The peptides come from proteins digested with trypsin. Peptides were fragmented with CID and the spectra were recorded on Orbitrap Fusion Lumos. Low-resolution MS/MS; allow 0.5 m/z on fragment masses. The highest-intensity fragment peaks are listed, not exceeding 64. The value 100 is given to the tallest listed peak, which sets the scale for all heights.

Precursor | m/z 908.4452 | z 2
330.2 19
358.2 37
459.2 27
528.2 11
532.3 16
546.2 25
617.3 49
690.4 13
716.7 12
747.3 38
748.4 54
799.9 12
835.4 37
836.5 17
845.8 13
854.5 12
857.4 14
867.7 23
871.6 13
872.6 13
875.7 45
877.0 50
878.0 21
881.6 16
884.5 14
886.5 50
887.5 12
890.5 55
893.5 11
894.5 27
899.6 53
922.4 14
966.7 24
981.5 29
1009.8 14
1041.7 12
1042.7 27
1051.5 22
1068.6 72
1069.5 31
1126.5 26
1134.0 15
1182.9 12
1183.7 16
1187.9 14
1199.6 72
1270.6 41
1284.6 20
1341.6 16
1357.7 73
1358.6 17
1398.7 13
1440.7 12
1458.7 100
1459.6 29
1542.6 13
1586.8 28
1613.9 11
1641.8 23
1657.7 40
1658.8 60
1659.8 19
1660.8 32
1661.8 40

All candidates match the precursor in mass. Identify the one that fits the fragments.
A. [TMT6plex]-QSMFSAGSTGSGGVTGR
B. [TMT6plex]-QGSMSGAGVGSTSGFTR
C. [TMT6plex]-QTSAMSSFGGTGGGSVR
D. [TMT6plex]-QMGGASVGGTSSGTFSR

It is C, [TMT6plex]-QTSAMSSFGGTGGGSVR.

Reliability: 99%
Assigned peaks:
330.2,a1
358.2,b1
459.2,b2
528.2,b3-H2O
532.3,y6
546.2,b3
617.3,b4
690.4,y8
747.3,y9
748.4,b5
835.4,b6
836.5,b6 isotope
894.5,y10 or a7
899.6,p-H2O++
922.4,b7
981.5,y11
1051.5,b8-H2O or y12-NH3
1068.6,y12
1126.5,b9
1183.7,b10
1199.6,y13
1270.6,y14
1284.6,b11
1341.6,b12
1357.7,y15
1358.6,y15 isotope
1398.7,b13
1440.7,y16-H2O
1458.7,y16
1459.6,y16 isotope
1542.6,b15
1641.8,b16